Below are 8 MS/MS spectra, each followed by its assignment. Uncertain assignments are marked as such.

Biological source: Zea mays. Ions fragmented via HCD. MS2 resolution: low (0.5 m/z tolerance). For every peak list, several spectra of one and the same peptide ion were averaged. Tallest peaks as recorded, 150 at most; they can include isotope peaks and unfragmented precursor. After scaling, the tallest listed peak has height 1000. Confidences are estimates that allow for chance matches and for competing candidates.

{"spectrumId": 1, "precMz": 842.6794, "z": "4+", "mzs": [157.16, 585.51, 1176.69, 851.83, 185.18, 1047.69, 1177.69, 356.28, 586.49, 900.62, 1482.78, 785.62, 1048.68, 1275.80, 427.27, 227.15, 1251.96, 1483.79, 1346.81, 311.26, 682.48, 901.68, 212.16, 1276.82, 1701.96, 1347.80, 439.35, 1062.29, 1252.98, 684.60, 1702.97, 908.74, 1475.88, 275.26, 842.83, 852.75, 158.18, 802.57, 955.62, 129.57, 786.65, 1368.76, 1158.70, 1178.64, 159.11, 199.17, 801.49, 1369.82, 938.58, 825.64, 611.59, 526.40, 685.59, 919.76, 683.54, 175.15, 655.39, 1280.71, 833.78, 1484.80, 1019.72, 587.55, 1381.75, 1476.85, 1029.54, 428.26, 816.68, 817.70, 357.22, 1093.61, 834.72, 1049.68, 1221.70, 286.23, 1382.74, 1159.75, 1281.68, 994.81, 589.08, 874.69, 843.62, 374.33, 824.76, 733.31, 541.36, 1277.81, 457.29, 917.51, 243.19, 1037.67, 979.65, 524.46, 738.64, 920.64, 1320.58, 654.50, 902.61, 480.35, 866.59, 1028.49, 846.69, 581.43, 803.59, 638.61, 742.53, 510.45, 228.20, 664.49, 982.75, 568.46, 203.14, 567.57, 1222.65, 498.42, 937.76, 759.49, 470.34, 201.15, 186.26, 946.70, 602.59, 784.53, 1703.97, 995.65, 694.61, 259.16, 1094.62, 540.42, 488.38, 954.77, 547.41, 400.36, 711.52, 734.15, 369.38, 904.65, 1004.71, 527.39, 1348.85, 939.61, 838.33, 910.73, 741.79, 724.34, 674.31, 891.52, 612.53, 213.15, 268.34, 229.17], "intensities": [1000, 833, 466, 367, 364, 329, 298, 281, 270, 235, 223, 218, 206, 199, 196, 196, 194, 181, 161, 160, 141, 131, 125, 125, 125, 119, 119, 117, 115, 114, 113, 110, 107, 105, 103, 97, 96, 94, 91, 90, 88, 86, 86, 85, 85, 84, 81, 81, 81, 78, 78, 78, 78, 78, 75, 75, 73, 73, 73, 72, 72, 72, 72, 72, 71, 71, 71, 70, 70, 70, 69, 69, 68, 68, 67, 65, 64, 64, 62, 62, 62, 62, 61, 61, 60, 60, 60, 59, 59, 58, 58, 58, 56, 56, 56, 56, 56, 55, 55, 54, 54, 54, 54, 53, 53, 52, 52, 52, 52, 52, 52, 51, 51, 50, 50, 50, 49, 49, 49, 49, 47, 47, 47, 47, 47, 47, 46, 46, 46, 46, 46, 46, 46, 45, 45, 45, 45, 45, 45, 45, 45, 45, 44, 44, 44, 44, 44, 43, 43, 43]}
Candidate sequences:
* AITTGWVHPSINQFNPEEAVEFDTVPNVKK | firm
Modifications: none
Calculated monoisotopic mass: 3366.6885 Da
Explained peaks: [(275.26, "y2 +KK"), (374.33, "y3 +V"), (488.38, "y4 +N"), (585.51, "y5 +P"), (684.60, "y6 +V"), (785.62, "y7 +T"), (900.62, "y8 +D"), (1047.69, "y9 +F"), (1176.69, "y10 +E"), (1275.80, "y11 +V"), (1346.81, "y12 +A"), (1475.88, "y13 +E"), (1701.96, "y15 +PE"), (851.83, "y15²⁺"), (908.74, "y16²⁺ +N"), (802.57, "y21³⁺"), (1251.96, "y22²⁺ +P"), (1062.29, "y28³⁺"), (185.18, "b2 +AI"), (286.23, "b3 +T"), (866.59, "b8"), (1158.70, "y10-H2O"), (711.52, "b7-H2O"), (157.16, "a2"), (586.49, "y5 iso1"), (786.65, "y7 iso1"), (901.68, "y8 iso1"), (1048.68, "y9 iso1"), (1177.69, "y10 iso1"), (1276.82, "y11 iso1"), (1347.80, "y12 iso1"), (1476.85, "y13 iso1"), (1702.97, "y15 iso1")]

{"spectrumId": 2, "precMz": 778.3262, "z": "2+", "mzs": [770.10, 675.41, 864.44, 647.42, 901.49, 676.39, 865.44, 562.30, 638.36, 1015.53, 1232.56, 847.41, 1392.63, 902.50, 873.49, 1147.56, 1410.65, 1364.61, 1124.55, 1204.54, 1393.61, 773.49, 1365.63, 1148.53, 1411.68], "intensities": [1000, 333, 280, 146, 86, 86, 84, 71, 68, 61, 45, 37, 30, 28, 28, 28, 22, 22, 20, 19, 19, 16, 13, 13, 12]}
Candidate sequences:
* C[Carbamidomethyl]RDFLPENC[Carbamidomethyl]GC[Carbamidomethyl]K | good
Modifications: carbamidomethylation on C1, carbamidomethylation on C9 and carbamidomethylation on C11
Calculated monoisotopic mass: 1554.6378 Da
Explained peaks: [(638.36, "y5"), (864.44, "y7 +PE"), (1124.55, "y9 +FL"), (847.41, "y7-NH3"), (562.30, "b4-NH3"), (675.41, "b5-NH3"), (901.49, "b7-NH3"), (1015.53, "b8-NH3"), (1232.56, "b10-NH3"), (1392.63, "b11-NH3"), (676.39, "b5-NH3 iso1"), (865.44, "y7 iso1"), (902.50, "b7-NH3 iso1"), (1393.61, "b11-NH3 iso1")]

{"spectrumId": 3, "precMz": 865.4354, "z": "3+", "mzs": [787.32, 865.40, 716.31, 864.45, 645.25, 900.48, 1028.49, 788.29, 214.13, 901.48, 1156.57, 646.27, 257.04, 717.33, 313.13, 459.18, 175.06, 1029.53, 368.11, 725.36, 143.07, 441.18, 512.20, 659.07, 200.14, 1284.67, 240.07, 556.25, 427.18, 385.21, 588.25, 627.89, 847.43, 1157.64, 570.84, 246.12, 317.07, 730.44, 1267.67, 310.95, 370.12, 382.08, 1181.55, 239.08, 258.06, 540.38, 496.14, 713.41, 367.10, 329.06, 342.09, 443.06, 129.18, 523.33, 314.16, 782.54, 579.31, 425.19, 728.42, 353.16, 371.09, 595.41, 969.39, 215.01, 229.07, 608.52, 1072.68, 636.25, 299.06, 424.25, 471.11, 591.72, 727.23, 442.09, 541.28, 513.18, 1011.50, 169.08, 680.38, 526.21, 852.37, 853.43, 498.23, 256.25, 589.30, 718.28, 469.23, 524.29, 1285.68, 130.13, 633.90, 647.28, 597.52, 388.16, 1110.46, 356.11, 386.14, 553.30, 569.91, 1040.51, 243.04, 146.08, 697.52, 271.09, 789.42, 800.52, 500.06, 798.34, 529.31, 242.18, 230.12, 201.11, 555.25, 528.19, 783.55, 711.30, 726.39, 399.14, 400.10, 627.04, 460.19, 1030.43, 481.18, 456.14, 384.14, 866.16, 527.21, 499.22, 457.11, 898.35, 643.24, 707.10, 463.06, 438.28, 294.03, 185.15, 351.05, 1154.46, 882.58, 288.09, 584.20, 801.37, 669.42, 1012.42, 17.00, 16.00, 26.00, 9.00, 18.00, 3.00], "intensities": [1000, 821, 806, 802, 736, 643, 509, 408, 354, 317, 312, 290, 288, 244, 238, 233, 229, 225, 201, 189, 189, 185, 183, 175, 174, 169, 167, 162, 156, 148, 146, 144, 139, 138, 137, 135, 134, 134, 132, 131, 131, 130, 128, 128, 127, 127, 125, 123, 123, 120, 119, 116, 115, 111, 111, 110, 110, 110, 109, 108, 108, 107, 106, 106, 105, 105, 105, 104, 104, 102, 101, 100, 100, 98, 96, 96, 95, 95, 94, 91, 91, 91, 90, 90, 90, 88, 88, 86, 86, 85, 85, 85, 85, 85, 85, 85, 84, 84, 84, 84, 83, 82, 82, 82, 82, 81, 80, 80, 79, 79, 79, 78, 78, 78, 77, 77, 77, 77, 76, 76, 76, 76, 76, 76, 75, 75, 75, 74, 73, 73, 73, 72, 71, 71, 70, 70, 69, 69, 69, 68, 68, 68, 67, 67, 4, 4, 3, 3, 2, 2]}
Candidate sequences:
* AAAVGGLGGAGAADAAQQQQ[Deamidated]LAAGEAAAAR | tentative
* AAAVGGLGGAGAADAAQQQ[Deamidated]QLAAGEAAAAR | speculative
* AAAVGGLGGAGAADAAQ[Deamidated]QQQLAAGEAAAAR | speculative
* AAAVGGLGGAGAADAAQQ[Deamidated]QQLAAGEAAAAR | speculative
Positional isomers that this scan does not fully resolve.
Source protein: CASP-like protein 2A1 (B4FBQ7)
Explained peaks for the first candidate: [(175.06, "y1 +R"), (246.12, "y2 +A"), (317.07, "y3 +A"), (388.16, "y4 +A"), (459.18, "y5 +A"), (588.25, "y6 +E"), (645.25, "y7 +G"), (716.31, "y8 +A"), (787.32, "y9 +A"), (900.48, "y10 +L"), (1029.53, "y11 +Q[Deamidated]"), (643.24, "y13²⁺ +QQ"), (1028.49, "y23²⁺"), (143.07, "b2 +AA"), (214.13, "b3 +A"), (313.13, "b4 +V"), (370.12, "b5 +G"), (427.18, "b6 +G"), (725.36, "b10"), (1110.46, "b15"), (1181.55, "b16 +A"), (229.07, "y2-NH3"), (441.18, "y5-H2O"), (636.25, "b9-H2O"), (399.14, "a6"), (579.31, "b8-H2O or y12²⁺"), (1011.50, "y11-H2O or a14"), (460.19, "y5 iso1"), (646.27, "y7 iso1"), (717.33, "y8 iso1"), (726.39, "b10 iso1"), (788.29, "y9 iso1"), (901.48, "y10 iso1"), (1030.43, "y11 iso1")]

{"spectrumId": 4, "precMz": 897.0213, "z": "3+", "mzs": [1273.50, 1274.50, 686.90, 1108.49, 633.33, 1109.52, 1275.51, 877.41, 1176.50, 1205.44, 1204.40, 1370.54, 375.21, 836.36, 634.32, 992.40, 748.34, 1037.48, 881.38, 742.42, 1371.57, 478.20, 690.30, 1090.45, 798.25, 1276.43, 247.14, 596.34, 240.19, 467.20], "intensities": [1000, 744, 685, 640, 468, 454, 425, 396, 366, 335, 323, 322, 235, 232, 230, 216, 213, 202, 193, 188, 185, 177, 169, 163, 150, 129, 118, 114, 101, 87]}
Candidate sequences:
* APASSYMGDIDLPPS[Phospho]DDEDEEEAR | fair
Explained peaks: [(375.21, "y3 +EAR"), (633.33, "y5 +EE"), (748.34, "y6 +D"), (877.41, "y7 +E"), (992.40, "y8 +D"), (240.19, "b3 +APA"), (1108.49, "b11"), (1176.50, "y10-H3PO4"), (1273.50, "y11-H3PO4"), (1370.54, "y12-H3PO4"), (742.42, "y13-H3PO4²⁺"), (690.30, "b7-H2O"), (1090.45, "b11-H2O or y9-NH3"), (634.32, "y5 iso1"), (1109.52, "b11 iso1")]

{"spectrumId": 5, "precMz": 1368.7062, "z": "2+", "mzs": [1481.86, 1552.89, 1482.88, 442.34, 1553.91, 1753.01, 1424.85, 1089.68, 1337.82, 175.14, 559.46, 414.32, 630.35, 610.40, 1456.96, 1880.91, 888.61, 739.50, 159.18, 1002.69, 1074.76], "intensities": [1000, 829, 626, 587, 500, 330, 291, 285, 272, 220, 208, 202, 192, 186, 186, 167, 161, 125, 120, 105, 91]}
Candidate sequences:
* DAGDAVTLLQSLAGSTFDSSQLVLTAR | good
Modifications: none
Calculated monoisotopic mass: 2735.3978 Da
Explained peaks: [(175.14, "y1 +R"), (559.46, "y5"), (1089.68, "y10"), (1337.82, "y12 +TF"), (1424.85, "y13 +S"), (1481.86, "y14 +G"), (1552.89, "y15 +A"), (1753.01, "y17 +SL"), (1880.91, "y18 +Q"), (630.35, "b7"), (442.34, "y4-H2O"), (159.18, "a2"), (1482.88, "y14 iso1"), (1553.91, "y15 iso1")]

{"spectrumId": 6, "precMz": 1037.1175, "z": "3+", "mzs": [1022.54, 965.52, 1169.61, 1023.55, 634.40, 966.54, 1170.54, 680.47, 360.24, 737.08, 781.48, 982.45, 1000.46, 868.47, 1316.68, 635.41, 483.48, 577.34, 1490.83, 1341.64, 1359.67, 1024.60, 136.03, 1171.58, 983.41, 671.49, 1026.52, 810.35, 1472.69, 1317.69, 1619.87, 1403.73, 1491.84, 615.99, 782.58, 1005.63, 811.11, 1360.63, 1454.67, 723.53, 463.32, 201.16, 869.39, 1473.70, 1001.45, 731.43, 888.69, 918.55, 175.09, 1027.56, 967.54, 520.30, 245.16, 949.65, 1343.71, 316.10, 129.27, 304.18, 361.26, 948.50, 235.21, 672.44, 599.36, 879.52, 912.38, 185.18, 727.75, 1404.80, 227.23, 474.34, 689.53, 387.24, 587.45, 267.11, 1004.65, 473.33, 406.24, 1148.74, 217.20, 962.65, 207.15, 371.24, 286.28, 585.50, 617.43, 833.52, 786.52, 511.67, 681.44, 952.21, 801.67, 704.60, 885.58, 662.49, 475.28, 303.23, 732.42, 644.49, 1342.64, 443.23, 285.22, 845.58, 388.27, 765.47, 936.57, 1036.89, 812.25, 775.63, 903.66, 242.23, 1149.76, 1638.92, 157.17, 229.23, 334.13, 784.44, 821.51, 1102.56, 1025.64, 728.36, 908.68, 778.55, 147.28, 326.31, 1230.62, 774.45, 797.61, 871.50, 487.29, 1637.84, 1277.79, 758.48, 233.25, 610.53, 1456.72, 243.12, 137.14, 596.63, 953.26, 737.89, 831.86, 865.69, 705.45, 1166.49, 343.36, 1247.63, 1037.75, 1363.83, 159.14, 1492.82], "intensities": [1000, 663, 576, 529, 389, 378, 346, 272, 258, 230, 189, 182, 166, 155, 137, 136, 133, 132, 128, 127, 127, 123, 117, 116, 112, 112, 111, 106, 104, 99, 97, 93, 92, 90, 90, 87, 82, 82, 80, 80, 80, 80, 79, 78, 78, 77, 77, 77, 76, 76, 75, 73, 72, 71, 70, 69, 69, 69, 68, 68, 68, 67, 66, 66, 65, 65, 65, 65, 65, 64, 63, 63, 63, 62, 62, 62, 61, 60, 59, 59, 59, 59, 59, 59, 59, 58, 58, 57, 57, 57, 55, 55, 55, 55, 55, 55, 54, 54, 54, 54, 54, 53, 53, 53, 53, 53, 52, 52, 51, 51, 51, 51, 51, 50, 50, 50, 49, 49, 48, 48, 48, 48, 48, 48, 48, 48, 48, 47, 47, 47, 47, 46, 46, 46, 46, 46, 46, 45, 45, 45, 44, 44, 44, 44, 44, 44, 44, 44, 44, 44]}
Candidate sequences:
* EGM[Oxidation]GGGGSHVDPFDIFSSFFGPSFGGGGGSSR | firm
Modifications: oxidation on M3
Calculated monoisotopic mass: 3108.3308 Da
Explained peaks: [(406.24, "y4"), (463.32, "y5 +G"), (520.30, "y6 +G"), (577.34, "y7 +G"), (634.40, "y8 +G"), (781.48, "y9 +F"), (868.47, "y10 +S"), (965.52, "y11 +P"), (483.48, "y11²⁺"), (1022.54, "y12 +G"), (1169.61, "y13 +F"), (1316.68, "y14 +F"), (1403.73, "y15 +S"), (1637.84, "y17 +FS"), (334.13, "b3 +EGM[Oxidation]"), (1000.46, "b11"), (1359.67, "b14 +PFD"), (680.47, "b14²⁺"), (1472.69, "b15 +I"), (157.17, "y1-H2O"), (245.16, "y2-NH3"), (948.50, "y11-NH3"), (982.45, "b11-H2O"), (1341.64, "b14-H2O"), (671.49, "b14-H2O²⁺"), (1454.67, "b15-H2O"), (159.14, "a2"), (737.08, "b15²⁺ or y16-H2O²⁺"), (810.35, "b16²⁺ or y17-H2O²⁺"), (1490.83, "y16 or y31²⁺"), (1619.87, "b16 or y17-H2O"), (635.41, "y8 iso1"), (782.58, "y9 iso1"), (869.39, "y10 iso1"), (966.54, "y11 iso1"), (983.41, "b11-H2O iso1"), (1001.45, "b11 iso1"), (1023.55, "y12 iso1"), (1170.54, "y13 iso1"), (1317.69, "y14 iso1"), (1342.64, "b14-H2O iso1"), (1360.63, "b14 iso1"), (1404.80, "y15 iso1"), (1638.92, "y17 iso1")]

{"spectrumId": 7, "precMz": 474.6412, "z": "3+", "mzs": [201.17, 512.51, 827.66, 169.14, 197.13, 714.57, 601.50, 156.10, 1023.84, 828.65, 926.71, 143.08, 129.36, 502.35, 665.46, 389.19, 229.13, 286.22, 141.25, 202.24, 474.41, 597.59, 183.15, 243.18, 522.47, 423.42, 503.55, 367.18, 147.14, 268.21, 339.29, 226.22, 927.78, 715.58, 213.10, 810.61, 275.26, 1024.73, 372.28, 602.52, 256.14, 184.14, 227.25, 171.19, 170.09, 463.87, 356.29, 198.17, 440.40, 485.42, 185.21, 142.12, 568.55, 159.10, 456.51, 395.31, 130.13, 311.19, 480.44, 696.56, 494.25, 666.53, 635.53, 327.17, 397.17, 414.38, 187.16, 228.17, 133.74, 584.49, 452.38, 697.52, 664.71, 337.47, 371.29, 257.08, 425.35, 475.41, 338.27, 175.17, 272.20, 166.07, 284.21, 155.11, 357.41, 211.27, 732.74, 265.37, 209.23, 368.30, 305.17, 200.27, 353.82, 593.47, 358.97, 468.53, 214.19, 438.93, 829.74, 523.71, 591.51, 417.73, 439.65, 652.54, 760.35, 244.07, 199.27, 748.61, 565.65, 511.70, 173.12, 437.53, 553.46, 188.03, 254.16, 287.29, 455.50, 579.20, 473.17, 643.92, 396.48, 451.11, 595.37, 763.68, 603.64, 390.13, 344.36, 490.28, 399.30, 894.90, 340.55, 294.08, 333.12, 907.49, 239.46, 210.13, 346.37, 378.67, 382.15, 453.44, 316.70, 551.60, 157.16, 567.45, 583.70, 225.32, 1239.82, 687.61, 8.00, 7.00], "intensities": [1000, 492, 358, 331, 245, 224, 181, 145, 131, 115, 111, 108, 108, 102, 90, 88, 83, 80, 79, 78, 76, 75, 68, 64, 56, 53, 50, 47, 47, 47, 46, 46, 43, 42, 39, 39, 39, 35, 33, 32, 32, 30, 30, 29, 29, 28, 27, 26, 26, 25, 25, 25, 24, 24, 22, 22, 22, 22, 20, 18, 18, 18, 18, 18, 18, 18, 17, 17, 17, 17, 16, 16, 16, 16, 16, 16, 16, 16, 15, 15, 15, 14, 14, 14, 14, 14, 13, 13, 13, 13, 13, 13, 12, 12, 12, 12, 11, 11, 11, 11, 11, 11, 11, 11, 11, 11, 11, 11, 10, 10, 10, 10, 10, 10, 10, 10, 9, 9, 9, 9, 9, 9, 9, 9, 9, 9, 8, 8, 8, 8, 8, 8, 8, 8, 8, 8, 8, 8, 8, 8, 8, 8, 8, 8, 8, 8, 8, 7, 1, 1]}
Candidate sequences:
* DIGLPVLLVLNKK | firm
Modifications: none
Calculated monoisotopic mass: 1420.9017 Da
Source protein: GTPase ERA1, chloroplastic (ERA1, K7UTH7)
Explained peaks: [(147.14, "y1 +K"), (275.26, "y2 +K"), (389.19, "y3 +N"), (502.35, "y4 +L"), (601.50, "y5 +V"), (714.57, "y6 +L"), (827.66, "y7 +L"), (926.71, "y8 +V"), (463.87, "y8²⁺"), (1023.84, "y9 +P"), (512.51, "y9²⁺"), (597.59, "y11²⁺ +GL"), (229.13, "b2 +DI"), (286.22, "b3 +G"), (372.28, "y3-NH3"), (485.42, "y4-NH3"), (810.61, "y7-NH3"), (268.21, "b3-H2O"), (201.17, "a2"), (390.13, "y3 iso1"), (602.52, "y5 iso1"), (715.58, "y6 iso1"), (828.65, "y7 iso1"), (927.78, "y8 iso1"), (1024.73, "y9 iso1")]

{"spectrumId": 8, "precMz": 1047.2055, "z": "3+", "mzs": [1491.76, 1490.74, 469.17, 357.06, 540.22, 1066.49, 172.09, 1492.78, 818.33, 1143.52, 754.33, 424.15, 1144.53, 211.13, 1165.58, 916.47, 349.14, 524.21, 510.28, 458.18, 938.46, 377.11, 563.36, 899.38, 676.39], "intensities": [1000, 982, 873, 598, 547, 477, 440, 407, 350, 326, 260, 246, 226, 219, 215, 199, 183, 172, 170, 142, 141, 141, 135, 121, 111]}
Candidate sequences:
* [Acetyl]-AGNALANYVQVYVMLPLDVITVDNTFEK | good
Modifications: acetylation on the N-terminus
Calculated monoisotopic mass: 3138.5947 Da
Source protein: Beta-amylase (BMY1, P55005)
Explained peaks: [(524.21, "y4"), (377.11, "y6²⁺ +DN"), (1066.49, "y9 +ITV"), (1165.58, "y10 +V"), (1490.74, "y13 +PLD"), (469.17, "b5"), (540.22, "b6 +A"), (916.47, "b9 +NYV"), (1143.52, "b11 +QV"), (899.38, "b9-NH3"), (1491.76, "y13 iso1")]